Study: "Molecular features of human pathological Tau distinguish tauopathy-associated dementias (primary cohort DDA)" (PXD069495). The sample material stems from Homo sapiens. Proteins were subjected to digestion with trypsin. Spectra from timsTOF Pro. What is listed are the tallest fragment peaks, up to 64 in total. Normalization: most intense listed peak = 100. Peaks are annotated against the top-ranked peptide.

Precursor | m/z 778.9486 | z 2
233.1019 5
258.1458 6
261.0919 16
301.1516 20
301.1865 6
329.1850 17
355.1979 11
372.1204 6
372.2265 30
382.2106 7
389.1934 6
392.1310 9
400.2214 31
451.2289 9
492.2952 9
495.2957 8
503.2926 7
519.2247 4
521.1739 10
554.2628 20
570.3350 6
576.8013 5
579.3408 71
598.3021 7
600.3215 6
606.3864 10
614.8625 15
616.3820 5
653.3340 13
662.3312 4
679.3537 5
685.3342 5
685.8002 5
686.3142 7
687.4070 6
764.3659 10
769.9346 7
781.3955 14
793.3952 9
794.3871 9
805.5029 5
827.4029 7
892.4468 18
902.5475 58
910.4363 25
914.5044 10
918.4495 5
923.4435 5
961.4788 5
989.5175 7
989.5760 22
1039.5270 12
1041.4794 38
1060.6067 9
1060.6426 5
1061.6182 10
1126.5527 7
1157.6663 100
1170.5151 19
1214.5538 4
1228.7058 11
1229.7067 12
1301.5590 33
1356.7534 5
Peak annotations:
y4: 492.2952
y7: 805.5029
y8: 902.5475
y9: 989.5760
y9^2: 495.2957
y10: 1060.6067
y11: 1157.6663
y11^2: 579.3408
y12: 1228.7058
y12^2: 614.8625
y14: 1356.7534
b3: 258.1458
b4: 329.1850
b5: 400.2214
y6-NH3: 687.4070
y11-H2O^2: 570.3350
b5-H2O: 382.2106
a4: 301.1865
a5: 372.2265
parent-H2O^2: 769.9346
internal TGAA: 301.1516
y10 iso1: 1061.6182
y12 iso1: 1229.7067
Suggested sequence: VTGAAPASPTVLGFLR
Confidence: 99%
Other contenders: none
Mods: none
Calculated mass: 1555.8722 Da
Precursor mass error: +6.7 ppm
Cleavages seen: 9 of 15
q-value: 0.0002